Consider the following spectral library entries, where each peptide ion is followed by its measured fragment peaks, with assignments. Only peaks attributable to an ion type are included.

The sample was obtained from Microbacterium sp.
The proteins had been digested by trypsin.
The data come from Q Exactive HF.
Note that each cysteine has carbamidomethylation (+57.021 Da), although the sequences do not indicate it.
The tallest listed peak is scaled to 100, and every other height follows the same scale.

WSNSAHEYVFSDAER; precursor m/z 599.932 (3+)
(131.082;4) = int SA-CO
(136.075;24) = immonium Y
(159.077;6) = int SA
(159.091;100) = immonium W
(175.119;32) = y1
(202.082;7) = int SN
(209.102;3) = int AH
(267.108;8) = int HE
(375.199;37) = y3
(398.158;2) = b7-NH3²⁺
(410.181;3) = int NSAH
(490.226;10) = y4
(577.257;35) = y5
(666.264;2) = b6-NH3
(724.324;43) = y6
(795.313;8) = b7-NH3
(823.397;17) = y7
(958.362;6) = b8-NH3
(986.454;21) = y8
(1057.436;3) = b9-NH3
(1058.436;3) = b9-NH3+i
(1115.492;20) = y9
(1252.561;4) = y10
(1253.565;4) = y10+i
Confidence in the match: secure

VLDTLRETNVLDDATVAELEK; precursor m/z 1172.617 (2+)
(185.165;11) = a2
(201.087;17) = int AE
(213.159;9) = b2
(215.138;10) = int TL
(243.133;17) = int EL
(258.145;54) = y2-H2O
(276.155;61) = y2
(314.170;10) = int AEL
(389.239;83) = y3
(443.211;12) = int VLDD
(500.273;14) = y4-H2O
(518.282;52) = y4
(589.319;100) = y5
(688.386;28) = y6
(698.425;12) = b6
(789.433;22) = y7
(819.919;9) = b15-H2O²⁺
(820.421;23) = b15-NH3²⁺
(827.462;9) = b7
(860.471;48) = y8
(928.508;14) = b8
(975.498;37) = y9
(1042.550;25) = b9
(1090.533;16) = y10
(1113.628;10) = a10
(1141.621;52) = b10
(1164.108;23) = precursor-NH3²⁺
(1203.601;11) = y11
(1254.701;34) = b11
(1255.710;45) = b11+i
(1369.733;58) = b12
(1370.736;70) = b12+i
(1484.767;44) = b13
(1555.796;21) = b14
(1556.795;33) = b14+i
(1656.851;15) = b15
Confidence in the match: probable
Competing matches: VLETLRDTNVLDDATVAELEK, outside chance

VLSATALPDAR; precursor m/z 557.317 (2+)
(86.097;73) = immonium L/I
(131.081;3) = int SA-CO
(159.076;6) = int SA
(173.129;7) = int LS-CO
(175.119;24) = y1
(185.165;100) = a2
(201.123;5) = int LS
(213.159;34) = b2
(246.156;72) = y2
(282.181;7) = b3-H2O
(300.191;4) = b3
(441.208;11) = y4-NH3
(458.234;30) = y4
(571.324;16) = y5
(642.360;23) = y6
(743.408;27) = y7
(814.432;19) = y8
(901.475;90) = y9
Confidence in the match: secure

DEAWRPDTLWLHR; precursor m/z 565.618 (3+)
(158.093;6) = y1-NH3
(159.092;73) = immonium W
(175.119;65) = y1
(187.145;6) = int TL-CO
(197.128;10) = int TL-H2O
(215.139;48) = int TL
(217.082;100) = a2
(245.077;66) = b2
(295.153;8) = y2-NH3
(312.178;25) = y2
(316.114;7) = b3
(343.191;6) = int WR
(414.225;11) = int AWR
(425.262;41) = y3
(555.270;6) = int WRPD
(611.342;57) = y4
(658.297;3) = b5
(690.377;7) = y10²⁺
(724.424;11) = y5
(725.892;15) = y11²⁺
(825.473;12) = y6
(870.376;17) = b7
(953.414;8) = b8-H2O
(971.424;21) = b8
(1037.556;21) = y8
(1056.512;7) = a9
(1084.505;13) = b9
Confidence in the match: secure